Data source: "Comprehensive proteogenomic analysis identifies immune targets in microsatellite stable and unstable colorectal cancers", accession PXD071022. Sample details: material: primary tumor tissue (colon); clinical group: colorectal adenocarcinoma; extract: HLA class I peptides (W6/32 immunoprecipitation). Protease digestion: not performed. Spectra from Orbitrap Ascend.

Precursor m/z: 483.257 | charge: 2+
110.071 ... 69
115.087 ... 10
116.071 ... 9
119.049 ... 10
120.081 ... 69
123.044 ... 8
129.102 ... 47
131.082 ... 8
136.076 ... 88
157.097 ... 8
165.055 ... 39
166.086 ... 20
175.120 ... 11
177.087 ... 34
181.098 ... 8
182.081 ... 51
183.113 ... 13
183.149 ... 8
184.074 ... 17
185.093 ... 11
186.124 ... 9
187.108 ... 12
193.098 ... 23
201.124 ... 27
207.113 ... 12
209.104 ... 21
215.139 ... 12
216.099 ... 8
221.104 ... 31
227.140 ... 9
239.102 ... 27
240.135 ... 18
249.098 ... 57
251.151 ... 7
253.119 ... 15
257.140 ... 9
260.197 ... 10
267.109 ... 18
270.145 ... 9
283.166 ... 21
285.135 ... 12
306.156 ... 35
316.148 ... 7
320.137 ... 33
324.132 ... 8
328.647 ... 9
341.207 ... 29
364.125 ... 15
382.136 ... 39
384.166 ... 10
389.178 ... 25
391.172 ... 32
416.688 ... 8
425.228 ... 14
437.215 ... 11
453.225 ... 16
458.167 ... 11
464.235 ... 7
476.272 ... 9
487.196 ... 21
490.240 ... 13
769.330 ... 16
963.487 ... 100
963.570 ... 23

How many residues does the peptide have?
It has 9 residues.

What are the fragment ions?
y2 +KL = 260.20; y4 +SE = 476.27; b2 +[-17.0265]-QH = 249.10; b3 +A = 320.14; b4 +A = 391.17; b5 +V = 490.24; a2 = 221.10; imm H = 110.07

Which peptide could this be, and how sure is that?
[-17.0265]-QHAAVSEKL
Posterior probability: 0.95